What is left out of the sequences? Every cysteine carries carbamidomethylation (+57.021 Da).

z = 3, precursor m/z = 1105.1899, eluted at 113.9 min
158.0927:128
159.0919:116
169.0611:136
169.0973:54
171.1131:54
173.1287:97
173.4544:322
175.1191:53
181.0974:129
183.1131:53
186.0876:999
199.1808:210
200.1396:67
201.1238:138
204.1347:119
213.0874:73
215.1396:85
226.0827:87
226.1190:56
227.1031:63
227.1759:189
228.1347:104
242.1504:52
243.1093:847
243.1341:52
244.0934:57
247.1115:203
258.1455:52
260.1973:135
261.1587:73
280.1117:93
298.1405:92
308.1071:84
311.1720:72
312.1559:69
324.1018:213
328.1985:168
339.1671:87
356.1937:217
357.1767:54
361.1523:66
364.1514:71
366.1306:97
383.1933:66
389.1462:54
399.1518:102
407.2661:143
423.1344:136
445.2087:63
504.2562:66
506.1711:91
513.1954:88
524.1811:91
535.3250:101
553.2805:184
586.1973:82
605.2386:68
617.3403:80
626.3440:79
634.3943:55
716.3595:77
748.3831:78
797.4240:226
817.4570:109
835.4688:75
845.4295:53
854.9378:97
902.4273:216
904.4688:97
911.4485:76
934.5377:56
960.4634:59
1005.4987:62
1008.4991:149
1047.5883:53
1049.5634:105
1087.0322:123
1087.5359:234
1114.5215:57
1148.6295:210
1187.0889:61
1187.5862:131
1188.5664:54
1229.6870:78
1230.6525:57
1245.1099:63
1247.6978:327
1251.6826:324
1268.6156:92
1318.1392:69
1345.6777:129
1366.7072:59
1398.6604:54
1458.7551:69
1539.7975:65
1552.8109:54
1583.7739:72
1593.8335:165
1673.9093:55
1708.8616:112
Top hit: NAGIYCFDTVYSDVN(+0.98)NLDGFRQEVQFIK
Confidence in the match: secure
Not ruled out: none in contention
Formula: C148H217N37O48S | Share of listed intensity explained: 48% | Bond coverage: 17 of 27 | Taxon: Fusobacterium nucleatum
Explained peaks: y2 at 260.1973, y3 at 407.2661, y3++ at 204.1347, y4 at 535.3250, y5 at 634.3943, y8 at 1047.5883, y10 at 1251.6826, y10++ at 626.3440, y11 at 1366.7072, y13 at 1593.8335, y13++ at 797.4240, y14 at 1708.8616, y14++ at 854.9378, y15++ at 904.4688, y17++ at 1005.4987, y18++ at 1087.0322, y20++ at 1187.0889, y22++ at 1318.1392, b2 at 186.0876, b3 at 243.1093, b4 at 356.1937, y10-H2O++ at 617.3403, b2-NH3 at 169.0611, b3-NH3 at 226.0827, b4-NH3 at 339.1671, a2 at 158.0927, a4 at 328.1985, int(AGI) at 242.1504, int(QEV) at 357.1767, int(FDT) at 364.1514, int(YSD) at 366.1306, int(CFD) at 423.1344, int(CFDT) at 524.1811, int(YCFD) at 586.1973, y18++ M+1 at 1087.5359, y20++ M+1 at 1187.5862

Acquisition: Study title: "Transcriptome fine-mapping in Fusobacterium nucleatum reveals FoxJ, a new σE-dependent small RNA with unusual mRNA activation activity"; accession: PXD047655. The biological source of the sample is Fusobacterium nucleatum subsp. nucleatum ATCC 23726. Proteolysis was carried out with trypsin. Tandem mass spectra were obtained on Orbitrap Fusion by means of HCD fragmentation.